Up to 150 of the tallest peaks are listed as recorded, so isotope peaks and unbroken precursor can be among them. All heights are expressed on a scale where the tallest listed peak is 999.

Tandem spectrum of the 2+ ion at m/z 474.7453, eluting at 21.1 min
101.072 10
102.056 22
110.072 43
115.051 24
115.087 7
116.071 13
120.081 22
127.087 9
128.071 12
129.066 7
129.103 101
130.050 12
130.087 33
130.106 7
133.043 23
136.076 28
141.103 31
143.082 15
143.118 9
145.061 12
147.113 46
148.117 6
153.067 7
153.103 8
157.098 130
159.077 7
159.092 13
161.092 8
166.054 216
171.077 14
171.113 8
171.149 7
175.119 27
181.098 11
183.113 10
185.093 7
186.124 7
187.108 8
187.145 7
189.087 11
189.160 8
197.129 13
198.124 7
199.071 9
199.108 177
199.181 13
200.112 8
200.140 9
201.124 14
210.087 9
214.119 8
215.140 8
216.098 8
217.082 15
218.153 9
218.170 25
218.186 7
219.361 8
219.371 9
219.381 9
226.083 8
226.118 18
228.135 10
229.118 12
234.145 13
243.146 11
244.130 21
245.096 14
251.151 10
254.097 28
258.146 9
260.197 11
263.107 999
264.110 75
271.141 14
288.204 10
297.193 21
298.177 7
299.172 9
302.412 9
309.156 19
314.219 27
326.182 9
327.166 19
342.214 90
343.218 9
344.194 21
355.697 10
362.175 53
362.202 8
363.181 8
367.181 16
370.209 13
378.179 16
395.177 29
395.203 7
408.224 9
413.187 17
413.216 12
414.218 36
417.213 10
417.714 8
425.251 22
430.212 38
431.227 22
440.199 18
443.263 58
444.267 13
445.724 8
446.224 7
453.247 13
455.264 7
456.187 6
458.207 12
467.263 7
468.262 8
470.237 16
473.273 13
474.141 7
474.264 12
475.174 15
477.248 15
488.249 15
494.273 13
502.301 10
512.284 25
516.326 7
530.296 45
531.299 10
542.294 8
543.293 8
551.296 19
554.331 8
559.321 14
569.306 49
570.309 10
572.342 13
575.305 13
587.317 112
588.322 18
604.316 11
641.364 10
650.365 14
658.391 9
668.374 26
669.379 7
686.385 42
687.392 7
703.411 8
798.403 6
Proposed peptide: VGSTK(gg)VPM(ox), 0.99
Mods: a diglycine remnant of ubiquitin on K5 and oxidation on M8; Elemental formula: C39H69N11O14S; Share of listed intensity explained: 65%; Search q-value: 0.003; Protein match: Sarcoplasmic/endoplasmic reticulum calcium ATPase 2 (ATP2A2, P16615); Species: Homo sapiens; Neutral mass: 947.476 Da
Peak annotations: [(102.056, "y1-CH4SO"), (129.103, "a2"), (130.106, "a2 isotope"), (145.061, "internal-GS"), (157.098, "b2"), (161.092, "internal-ST-CO"), (166.054, "y1"), (171.077, "internal-ST-H2O"), (189.087, "internal-ST"), (197.129, "internal-VP"), (199.108, "y2-CH4SO"), (200.112, "y2-CH4SO isotope"), (226.118, "b3-H2O"), (244.130, "b3"), (245.096, "y2-H2O"), (263.107, "y2"), (264.110, "y2 isotope"), (298.177, "y3-CH4SO"), (314.219, "internal-K(gg)V-CO"), (326.182, "internal-TK(gg)-H2O"), (327.166, "b4-H2O"), (342.214, "internal-K(gg)V"), (343.218, "internal-K(gg)V isotope"), (344.194, "internal-TK(gg)"), (362.175, "y3"), (363.181, "y3 isotope"), (413.216, "internal-STK(gg)-H2O"), (425.251, "internal-TK(gg)V-H2O"), (431.227, "internal-STK(gg)"), (443.263, "internal-TK(gg)V"), (444.267, "internal-TK(gg)V isotope"), (488.249, "internal-GSTK(gg)"), (530.296, "internal-STK(gg)V"), (531.299, "internal-STK(gg)V isotope"), (559.321, "a5"), (569.306, "b5-H2O"), (570.309, "b5-H2O isotope"), (587.317, "b5"), (588.322, "b5 isotope"), (604.316, "y4"), (641.364, "y5-CH4SO"), (658.391, "a6"), (668.374, "b6-H2O"), (669.379, "b6-H2O isotope"), (686.385, "b6"), (687.392, "b6 isotope")]

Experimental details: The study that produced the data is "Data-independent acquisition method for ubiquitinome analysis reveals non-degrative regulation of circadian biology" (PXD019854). The sample analysed here came from Homo sapiens. Conditions of this sample: strain: U2OS; material: cells; treatment: MG132 (proteasome inhibitor); dose: 10 µM; time: 4 h; medium: DMEM with 10% fetal bovine serum; extract: diGly (K-ε-GG) antibody enrichment; fraction: pool P2. The peptides come from proteins digested with trypsin. Peptides were fragmented with HCD and the spectra were recorded on Q Exactive.